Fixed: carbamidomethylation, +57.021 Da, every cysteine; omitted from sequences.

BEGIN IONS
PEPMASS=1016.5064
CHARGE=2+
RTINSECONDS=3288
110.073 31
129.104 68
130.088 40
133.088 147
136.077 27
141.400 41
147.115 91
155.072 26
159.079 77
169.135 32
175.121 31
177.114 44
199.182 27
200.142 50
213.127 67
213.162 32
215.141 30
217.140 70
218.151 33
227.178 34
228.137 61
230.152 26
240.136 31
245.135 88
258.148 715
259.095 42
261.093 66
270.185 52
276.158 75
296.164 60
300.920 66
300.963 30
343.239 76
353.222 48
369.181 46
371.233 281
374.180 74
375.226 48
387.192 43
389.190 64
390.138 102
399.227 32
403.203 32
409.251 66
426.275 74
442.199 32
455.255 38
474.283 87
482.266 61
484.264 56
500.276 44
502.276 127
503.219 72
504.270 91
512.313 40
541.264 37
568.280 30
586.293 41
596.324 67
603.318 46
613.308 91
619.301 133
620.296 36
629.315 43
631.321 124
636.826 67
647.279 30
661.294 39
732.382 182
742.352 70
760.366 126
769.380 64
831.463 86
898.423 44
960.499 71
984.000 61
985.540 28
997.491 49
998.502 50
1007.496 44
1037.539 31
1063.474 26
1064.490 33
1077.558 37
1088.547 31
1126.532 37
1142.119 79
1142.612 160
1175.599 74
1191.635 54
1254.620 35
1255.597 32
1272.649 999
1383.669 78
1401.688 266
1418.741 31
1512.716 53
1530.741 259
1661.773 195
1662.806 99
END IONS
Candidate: TGVLMEEPSQEVLDEVEK (0.99)
Monoisotopic mass: 2030.9718 Da; Intensity explained: 67%; Bond coverage: 16 of 17; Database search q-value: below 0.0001; Residues whose order the peaks leave open: T1-G2
Assigned peaks: 129.104 [y1-18], 130.088 [y1-17], 147.115 [y1], 159.079 [b2], 213.162 [internal VL], 217.140 [internal LM-28], 230.152 [a3], 240.136 [b3-18], 245.135 [internal LM], 258.148 [b3], 259.095 [internal EE], 261.093 [internal ME], 270.185 [internal GVL], 276.158 [y2], 343.239 [a4], 353.222 [b4-18], 371.233 [b4], 374.180 [internal LME], 375.226 [y3], 390.138 [internal MEE], 442.199 [internal EPSQ], 474.283 [a5], 484.264 [b5-18], 502.276 [b5], 504.270 [y4], 541.264 [internal PSQEV], 613.308 [b6-18], 619.301 [y5], 631.321 [b6], 636.826 [y11^2], 732.382 [y6], 742.352 [b7-18], 760.366 [b7], 831.463 [y7], 960.499 [y8], 1007.496 [p-18^2], 1088.547 [y9], 1175.599 [y10], 1254.620 [y11-18], 1272.649 [y11], 1383.669 [y12-18], 1401.688 [y12], 1512.716 [y13-18], 1530.741 [y13], 1661.773 [y14]

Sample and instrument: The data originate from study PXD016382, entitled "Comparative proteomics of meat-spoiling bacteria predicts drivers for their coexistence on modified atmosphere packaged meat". Sample conditions: material: bacterial cells; medium: meat simulation medium; time: exponential growth phase. Proteolysis was carried out with trypsin. Instrument and fragmentation method: Q Exactive HF-X, HCD.